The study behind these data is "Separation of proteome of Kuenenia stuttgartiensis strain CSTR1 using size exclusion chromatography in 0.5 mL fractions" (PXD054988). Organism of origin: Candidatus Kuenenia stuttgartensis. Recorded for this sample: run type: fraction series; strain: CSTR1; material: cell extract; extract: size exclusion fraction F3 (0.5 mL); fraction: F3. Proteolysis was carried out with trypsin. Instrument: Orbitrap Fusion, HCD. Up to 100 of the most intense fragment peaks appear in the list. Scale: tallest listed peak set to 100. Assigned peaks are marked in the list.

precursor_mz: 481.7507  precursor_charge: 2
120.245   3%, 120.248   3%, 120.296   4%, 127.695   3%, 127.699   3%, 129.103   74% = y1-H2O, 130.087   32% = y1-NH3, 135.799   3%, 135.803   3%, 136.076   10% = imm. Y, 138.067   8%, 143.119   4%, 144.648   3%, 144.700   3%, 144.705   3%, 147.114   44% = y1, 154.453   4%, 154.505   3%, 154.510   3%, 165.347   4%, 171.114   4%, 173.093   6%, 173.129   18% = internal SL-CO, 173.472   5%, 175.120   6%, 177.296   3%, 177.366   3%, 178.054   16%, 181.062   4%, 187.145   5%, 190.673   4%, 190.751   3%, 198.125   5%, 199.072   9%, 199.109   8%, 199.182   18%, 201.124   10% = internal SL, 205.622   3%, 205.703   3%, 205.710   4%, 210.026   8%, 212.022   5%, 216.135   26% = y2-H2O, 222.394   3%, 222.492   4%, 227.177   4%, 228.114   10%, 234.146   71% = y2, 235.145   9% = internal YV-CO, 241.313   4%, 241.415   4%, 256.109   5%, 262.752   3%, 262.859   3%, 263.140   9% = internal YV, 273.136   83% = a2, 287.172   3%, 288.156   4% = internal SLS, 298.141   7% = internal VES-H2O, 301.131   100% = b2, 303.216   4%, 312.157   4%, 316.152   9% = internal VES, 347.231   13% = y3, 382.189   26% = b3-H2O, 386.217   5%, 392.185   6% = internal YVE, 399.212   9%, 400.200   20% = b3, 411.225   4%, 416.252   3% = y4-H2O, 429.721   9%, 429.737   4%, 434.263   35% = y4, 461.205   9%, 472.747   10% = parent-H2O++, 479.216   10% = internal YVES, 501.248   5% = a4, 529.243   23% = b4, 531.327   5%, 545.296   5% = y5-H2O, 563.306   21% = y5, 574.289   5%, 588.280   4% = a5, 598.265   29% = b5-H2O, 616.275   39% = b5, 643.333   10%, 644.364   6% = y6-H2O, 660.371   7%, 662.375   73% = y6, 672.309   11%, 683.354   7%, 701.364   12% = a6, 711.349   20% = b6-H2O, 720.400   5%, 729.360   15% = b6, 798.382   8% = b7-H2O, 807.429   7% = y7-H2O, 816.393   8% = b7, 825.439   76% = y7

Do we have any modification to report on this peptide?
No, there is none to report.

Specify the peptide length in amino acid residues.
8 residues long.

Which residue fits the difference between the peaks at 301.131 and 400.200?
The peaks are 99.069 apart, matching valine (V) with residue mass 99.068.

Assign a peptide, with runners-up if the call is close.
HYVESLSK
Confidence in the match: 99%

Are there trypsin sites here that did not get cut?
No.

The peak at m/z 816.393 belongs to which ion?
Identity of m/z 816.393: b7 - the first 7 residues (HYVESLS), charge 1+.

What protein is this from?
Hypothetical (Diheme) protein (KsCSTR_07910, Q1PZE8, Kuenenia stuttgartiensis), residues 261 to 268 (shared; other genes: 1).

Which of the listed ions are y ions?
y1, y2, y3, y4, y5, y6 and y7.